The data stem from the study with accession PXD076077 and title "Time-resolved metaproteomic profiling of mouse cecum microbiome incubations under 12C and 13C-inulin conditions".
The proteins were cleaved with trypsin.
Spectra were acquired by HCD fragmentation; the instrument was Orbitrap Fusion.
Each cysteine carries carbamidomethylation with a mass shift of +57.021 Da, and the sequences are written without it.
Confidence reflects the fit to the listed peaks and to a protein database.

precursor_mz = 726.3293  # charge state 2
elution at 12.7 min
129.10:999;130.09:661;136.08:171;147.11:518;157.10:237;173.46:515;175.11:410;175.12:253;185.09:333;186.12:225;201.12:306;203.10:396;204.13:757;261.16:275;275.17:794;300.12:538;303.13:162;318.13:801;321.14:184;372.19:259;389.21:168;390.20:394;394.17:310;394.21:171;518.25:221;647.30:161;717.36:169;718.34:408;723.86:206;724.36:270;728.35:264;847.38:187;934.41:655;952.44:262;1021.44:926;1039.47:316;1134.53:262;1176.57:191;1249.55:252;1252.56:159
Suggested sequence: TTDLSSEAEEQNK
Certainty: confident, 99%
Modifications: none
Explained intensity: 53%
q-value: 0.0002
Residues whose order the peaks leave open: none
Fragment matches:
129.10:999 (y1-H2O);130.09:661 (y1-NH3);136.08:171 (n/a);147.11:518 (y1);157.10:237 (n/a);173.46:515 (n/a);175.11:410 (a2);175.12:253 (n/a);185.09:333 (b2-H2O);186.12:225 (n/a);201.12:306 (LS internal);203.10:396 (b2);204.13:757 (n/a);261.16:275 (y2);275.17:794 (n/a);300.12:538 (b3-H2O);303.13:162 (n/a);318.13:801 (b3);321.14:184 (n/a);372.19:259 (y3-NH3);389.21:168 (y3);390.20:394 (n/a);394.17:310 (n/a);394.21:171 (n/a);518.25:221 (n/a);647.30:161 (y5);717.36:169 (n/a);718.34:408 (y6);723.86:206 (n/a);724.36:270 (n/a);728.35:264 (n/a);847.38:187 (y7);934.41:655 (n/a);952.44:262 (n/a);1021.44:926 (y9);1039.47:316 (n/a);1134.53:262 (y10);1176.57:191 (n/a);1249.55:252 (y11);1252.56:159 (n/a)